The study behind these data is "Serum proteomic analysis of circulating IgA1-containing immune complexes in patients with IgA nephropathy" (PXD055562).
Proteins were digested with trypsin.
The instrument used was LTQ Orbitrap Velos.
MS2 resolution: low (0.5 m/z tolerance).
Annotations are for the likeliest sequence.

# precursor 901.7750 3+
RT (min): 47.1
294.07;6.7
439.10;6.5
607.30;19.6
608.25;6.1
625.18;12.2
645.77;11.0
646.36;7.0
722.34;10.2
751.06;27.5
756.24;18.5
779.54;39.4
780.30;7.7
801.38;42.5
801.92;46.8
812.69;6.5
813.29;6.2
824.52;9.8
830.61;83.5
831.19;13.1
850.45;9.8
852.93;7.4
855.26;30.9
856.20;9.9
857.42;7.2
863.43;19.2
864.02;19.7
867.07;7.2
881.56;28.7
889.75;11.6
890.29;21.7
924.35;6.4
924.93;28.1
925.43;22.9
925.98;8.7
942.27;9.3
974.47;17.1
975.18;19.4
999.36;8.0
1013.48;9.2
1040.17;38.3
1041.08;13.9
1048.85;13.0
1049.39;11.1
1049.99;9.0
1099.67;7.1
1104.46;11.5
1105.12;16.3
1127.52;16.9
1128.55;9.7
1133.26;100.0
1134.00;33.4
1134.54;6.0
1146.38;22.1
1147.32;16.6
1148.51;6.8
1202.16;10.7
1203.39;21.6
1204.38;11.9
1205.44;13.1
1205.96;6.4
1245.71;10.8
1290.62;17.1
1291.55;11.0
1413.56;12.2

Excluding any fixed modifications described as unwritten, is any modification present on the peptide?
No.

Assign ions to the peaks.
y2+ +FK	294.07
y5+ +TIV	607.30
y6+ +D	722.34
y7+ +K	850.45
y8+ +Y	1013.48
y9+ +N	1127.52
y10+ +Y	1290.62
y10++	645.77
y12++ +PI	751.06
y13++ +G	779.54
y14++ +F	852.93
y15++ +G	881.56
y16++ +S	924.93
y17++ +V	974.47
y18++ +M	1040.17
y19++ +E	1104.46
y20++ +G	1133.26
y21+++ +H	801.38
y22+++ +S	830.61
y23+++ +V	863.43
b4+	439.10
b6+ +GE	625.18
b7+ +M	756.24
b8+ +V	855.26
b9+ +S	942.27
b10+ +G	999.36
b11+ +F	1146.38
b12+ +G	1203.39
b14+ +PI	1413.56
b19++	1048.85
b20++ +T	1099.67
b22++ +IV	1205.44
b9-H2O+	924.35
y5+ isotope	608.25
b8+ isotope	856.20
y9+ isotope	1128.55
b11+ isotope	1147.32
b12+ isotope	1204.38
y10+ isotope	1291.55

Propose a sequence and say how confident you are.
1. DVSHGEMVSGFGPIYNYKDTIVFK (99%)